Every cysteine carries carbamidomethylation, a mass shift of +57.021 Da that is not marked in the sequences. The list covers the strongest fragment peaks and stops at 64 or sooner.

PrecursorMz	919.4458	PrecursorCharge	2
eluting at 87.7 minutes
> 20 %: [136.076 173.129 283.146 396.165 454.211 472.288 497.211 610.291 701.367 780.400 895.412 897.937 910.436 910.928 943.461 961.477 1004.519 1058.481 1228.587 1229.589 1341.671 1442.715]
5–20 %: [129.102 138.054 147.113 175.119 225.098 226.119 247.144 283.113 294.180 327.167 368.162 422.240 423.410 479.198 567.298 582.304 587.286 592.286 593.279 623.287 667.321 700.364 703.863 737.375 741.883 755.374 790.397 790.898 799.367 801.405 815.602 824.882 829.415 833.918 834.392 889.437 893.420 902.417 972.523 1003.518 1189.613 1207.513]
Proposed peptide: (carb)-QSHTLGIYPCAICFK
ID confidence: probable
PTMs: carbamylation on the N-terminus; Theoretical neutral mass: 1836.8651 Da; Intensity explained: 65%; Species: Homo sapiens
Peak annotations: 895.412 is y7, 1058.481 is y8, 1229.589 is y10 iso1, 1228.587 is y10, 1442.715 is y12, 454.211 is y3, 780.400 is b7, 497.211 is b4, 136.076 is imm(Y), 910.928 is prec-NH3++, 943.461 is b8, 1341.671 is y11, 396.165 is b3, 910.436 is prec-H2O++, 610.291 is b5, 667.321 is b6, 592.286 is b5-H2O, 147.113 is y1, 790.898 is y13++ iso1, 368.162 is a3, 129.102 is y1-H2O, 225.098 is internal-SH, 790.397 is y13++, 567.298 is y4, 479.198 is b4-H2O, 593.279 is b5-NH3, 294.180 is y2, 833.918 is y14++, 582.304 is a5

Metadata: Organism(s): Homo sapiens. Experimental condition: strain: U2OS; treatment: hydroxyurea; time: 2 h; extract: His10-SUMO-2 conjugate purification (denaturing). The digesting enzyme was trypsin. Fragment ions were generated by HCD.